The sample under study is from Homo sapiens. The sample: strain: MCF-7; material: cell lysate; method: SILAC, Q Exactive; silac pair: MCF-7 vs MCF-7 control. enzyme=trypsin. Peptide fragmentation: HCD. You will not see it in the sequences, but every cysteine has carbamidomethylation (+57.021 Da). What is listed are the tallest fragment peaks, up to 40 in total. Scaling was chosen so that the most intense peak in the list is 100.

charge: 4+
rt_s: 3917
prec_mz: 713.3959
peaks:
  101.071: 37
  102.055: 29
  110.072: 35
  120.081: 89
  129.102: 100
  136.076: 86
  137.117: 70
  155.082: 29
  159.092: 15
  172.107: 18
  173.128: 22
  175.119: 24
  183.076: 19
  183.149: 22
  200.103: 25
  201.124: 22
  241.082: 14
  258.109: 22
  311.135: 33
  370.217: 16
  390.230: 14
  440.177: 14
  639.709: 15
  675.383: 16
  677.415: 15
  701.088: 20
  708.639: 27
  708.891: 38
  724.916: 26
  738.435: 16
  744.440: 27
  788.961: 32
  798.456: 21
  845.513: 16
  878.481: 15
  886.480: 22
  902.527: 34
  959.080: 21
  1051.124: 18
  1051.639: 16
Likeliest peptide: QAQEYEALLNIKVKLEAEIATYRR isolated at M+1 (90%)
Modified residues: none
Molecular formula: C127H209N35O39
Theoretical neutral mass: 2848.5447 Da
Share of listed intensity explained: 52%
Bonds covered: 12 of 23
Taxon: Homo sapiens
Observed mass: 2849.554 Da (M+1 peak)
Ions assigned:
m/z 101.071: a1
m/z 102.055: imm(E)
m/z 136.076: imm(Y)
m/z 172.107: a2
m/z 175.119: y1
m/z 183.076: b2-NH3
m/z 200.103: b2
m/z 258.109: internal QE
m/z 311.135: b3-NH3
m/z 390.230: y6^2
m/z 440.177: b4-NH3
m/z 639.709: y16^3
m/z 675.383: y11^2
m/z 677.415: y17^3
m/z 701.088: y18^3
m/z 708.639: p-H2O^4
m/z 708.891: p-NH3^4
m/z 724.916: y12^2
m/z 788.961: y13^2
m/z 798.456: y20^3
m/z 845.513: y14^2
m/z 902.527: y15^2
m/z 1051.124: y18^2